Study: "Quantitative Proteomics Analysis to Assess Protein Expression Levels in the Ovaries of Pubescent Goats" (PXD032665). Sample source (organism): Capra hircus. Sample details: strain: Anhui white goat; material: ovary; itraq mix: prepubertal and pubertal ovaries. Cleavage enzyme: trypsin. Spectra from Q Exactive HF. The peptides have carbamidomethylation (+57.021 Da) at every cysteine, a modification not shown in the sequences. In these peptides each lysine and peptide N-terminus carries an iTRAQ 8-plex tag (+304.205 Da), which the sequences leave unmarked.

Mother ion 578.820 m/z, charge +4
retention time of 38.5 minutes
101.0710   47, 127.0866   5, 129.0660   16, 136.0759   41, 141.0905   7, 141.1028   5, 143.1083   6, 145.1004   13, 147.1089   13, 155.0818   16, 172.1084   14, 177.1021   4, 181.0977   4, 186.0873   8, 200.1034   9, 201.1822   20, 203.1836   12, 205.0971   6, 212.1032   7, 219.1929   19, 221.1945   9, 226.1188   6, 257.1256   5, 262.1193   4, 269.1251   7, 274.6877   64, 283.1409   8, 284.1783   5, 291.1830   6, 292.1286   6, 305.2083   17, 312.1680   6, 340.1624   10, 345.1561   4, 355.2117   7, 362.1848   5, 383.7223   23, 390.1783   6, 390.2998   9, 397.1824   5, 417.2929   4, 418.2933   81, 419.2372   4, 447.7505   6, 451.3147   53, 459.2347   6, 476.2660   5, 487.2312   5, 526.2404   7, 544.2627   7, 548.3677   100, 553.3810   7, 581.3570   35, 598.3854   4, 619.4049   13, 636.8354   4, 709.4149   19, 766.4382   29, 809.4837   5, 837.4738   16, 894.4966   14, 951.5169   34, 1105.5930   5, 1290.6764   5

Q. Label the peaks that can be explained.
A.
* 451.3147 = y1
* 548.3677 = y2
* 274.6877 = y2++
* 619.4049 = y3
* 418.2933 = b1
* 581.3570 = b2
* 709.4149 = b3
* 766.4382 = b4
* 837.4738 = b5
* 894.4966 = b6
* 951.5169 = b7
* 1105.5930 = b9
* 1290.6764 = b12
* 390.2998 = a1
* 809.4837 = a5
* 127.0866 = internal GP-CO
* 129.0660 = internal GA
* 155.0818 = internal GP
* 172.1084 = internal AQ-CO
* 177.1021 = internal GF-CO
* 186.0873 = internal QG
* 200.1034 = internal AQ
* 205.0971 = internal GF
* 212.1032 = internal GGP
* 226.1188 = internal PGA
* 257.1256 = internal QGA
* 262.1193 = internal GGF
* 269.1251 = internal GGPG
* 283.1409 = internal AGGP
* 292.1286 = internal YQ
* 340.1624 = internal PGAGG
* 487.2312 = internal PGAGGF
* 101.0710 = imm(Q)
* 136.0759 = imm(Y)
* 305.2083 = cleaved tag

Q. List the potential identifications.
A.
- LYQGAGGPGAGGFGAQAPK (0.99)

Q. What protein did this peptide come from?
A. Heat shock protein 70 (HSP70, H2DGR1), residues 610 to 628 (shared; other genes: 3).

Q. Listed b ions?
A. b1, b2, b3, b4, b5, b6, b7, b9 and b12.

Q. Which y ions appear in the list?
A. y1, y2 and y3.